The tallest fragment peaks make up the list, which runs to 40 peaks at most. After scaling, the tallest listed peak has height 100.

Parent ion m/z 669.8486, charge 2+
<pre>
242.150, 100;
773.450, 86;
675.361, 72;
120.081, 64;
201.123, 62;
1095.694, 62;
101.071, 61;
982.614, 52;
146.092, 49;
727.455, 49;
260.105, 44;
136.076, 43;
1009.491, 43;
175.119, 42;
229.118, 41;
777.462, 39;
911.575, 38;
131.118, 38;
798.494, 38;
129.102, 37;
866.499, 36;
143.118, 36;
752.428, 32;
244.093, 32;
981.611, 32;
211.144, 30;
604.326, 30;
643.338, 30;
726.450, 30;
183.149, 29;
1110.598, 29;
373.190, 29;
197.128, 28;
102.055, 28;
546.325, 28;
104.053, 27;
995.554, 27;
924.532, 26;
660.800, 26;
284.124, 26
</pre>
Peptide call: MPDAFFLVVGSR
Match confidence: secure
Not ruled out: none
Elemental formula: C62H95N15O16S; Intensity explained: 16%; Order not shown by the fragments: D3-A4, F6-S11
Fragment assignments: 104.053 imm(M), 120.081 imm(F), 175.119 y1, 604.326 y11²⁺, 777.462 y7, 924.532 y8, 1110.598 y10

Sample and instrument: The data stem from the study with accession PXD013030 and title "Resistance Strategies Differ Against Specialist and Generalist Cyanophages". Sample conditions: organism: Synechococcus; treatment: cyanophage infection. The protease here was trypsin. The fragmentation method was HCD, and the measurements were made on Q Exactive.